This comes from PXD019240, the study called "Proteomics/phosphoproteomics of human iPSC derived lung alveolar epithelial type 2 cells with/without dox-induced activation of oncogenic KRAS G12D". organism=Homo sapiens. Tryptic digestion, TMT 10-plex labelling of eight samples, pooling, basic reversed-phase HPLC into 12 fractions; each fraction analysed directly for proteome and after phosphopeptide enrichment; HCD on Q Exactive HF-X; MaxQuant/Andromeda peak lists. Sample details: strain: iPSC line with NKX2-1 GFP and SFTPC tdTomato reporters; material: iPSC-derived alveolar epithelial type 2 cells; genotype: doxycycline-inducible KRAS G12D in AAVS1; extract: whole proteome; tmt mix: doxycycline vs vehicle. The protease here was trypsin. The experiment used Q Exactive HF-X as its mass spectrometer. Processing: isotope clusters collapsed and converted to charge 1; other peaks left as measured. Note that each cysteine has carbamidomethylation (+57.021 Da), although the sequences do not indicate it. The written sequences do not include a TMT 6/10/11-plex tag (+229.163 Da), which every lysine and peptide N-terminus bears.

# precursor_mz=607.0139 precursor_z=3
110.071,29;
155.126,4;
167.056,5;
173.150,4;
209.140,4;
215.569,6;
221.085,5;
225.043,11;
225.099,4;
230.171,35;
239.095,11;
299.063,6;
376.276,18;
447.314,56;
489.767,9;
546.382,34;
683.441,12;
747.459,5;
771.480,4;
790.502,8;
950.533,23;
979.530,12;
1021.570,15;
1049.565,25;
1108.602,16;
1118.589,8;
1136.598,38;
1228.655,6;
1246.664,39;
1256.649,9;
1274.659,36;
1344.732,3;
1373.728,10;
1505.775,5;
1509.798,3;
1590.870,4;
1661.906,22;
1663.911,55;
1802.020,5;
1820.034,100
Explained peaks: 110.071 -> immonium H; 230.171 -> tag ion; 376.276 -> y1; 447.314 -> y2; 489.767 -> b4 2+; 546.382 -> y3; 683.441 -> y4; 747.459 -> b2; 790.502 -> a3; 1021.570 -> a5; 1049.565 -> b5; 1108.602 -> a6; 1118.589 -> b6-H2O; 1136.598 -> b6
First choice: KCACASHVAK (0.99)
Chemical formula: C69[13C]12H138N19[15N]3O20S2
Calculated monoisotopic mass: 1818.0213 Da
Error: -0.8 ppm
Bond coverage: 7 of 9
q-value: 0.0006
Source protein: Drebrin (DBN1, Q16643)
Organism: Homo sapiens
Residues the ladder does not order: K1-C2, A3-C4